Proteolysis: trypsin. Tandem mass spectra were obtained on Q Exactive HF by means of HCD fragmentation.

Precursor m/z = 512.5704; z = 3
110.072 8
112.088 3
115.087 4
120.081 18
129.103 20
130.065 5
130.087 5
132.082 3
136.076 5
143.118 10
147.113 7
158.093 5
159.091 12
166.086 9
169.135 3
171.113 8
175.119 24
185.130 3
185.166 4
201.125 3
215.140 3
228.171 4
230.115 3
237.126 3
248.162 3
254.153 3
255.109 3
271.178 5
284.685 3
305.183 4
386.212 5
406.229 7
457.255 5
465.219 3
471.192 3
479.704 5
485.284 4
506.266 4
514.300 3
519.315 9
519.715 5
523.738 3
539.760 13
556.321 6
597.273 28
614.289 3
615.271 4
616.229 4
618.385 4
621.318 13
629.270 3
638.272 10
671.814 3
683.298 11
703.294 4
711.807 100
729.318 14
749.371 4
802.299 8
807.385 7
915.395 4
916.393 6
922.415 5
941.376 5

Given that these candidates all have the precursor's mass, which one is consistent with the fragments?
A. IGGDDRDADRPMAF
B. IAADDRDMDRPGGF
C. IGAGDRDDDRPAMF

Answer: A (IGGDDRDADRPMAF). The matched b and y ions number 13 for A, 3 for B and 7 for C.

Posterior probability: 0.99
Labelled peaks:
- y13²⁺, 711.81
- y10²⁺, 597.27
- immonium F, 120.08
- b7, 729.32
- y9²⁺, 539.76
- y5, 621.32
- y12²⁺, 683.30
- a2, 143.12
- y1, 166.09
- b2, 171.11
- y7, 807.39
- y8, 922.42
- y13-NH3²⁺, 703.29
- y4, 465.22
- b6, 614.29
- y2, 237.13
- immonium R-NH3, 112.09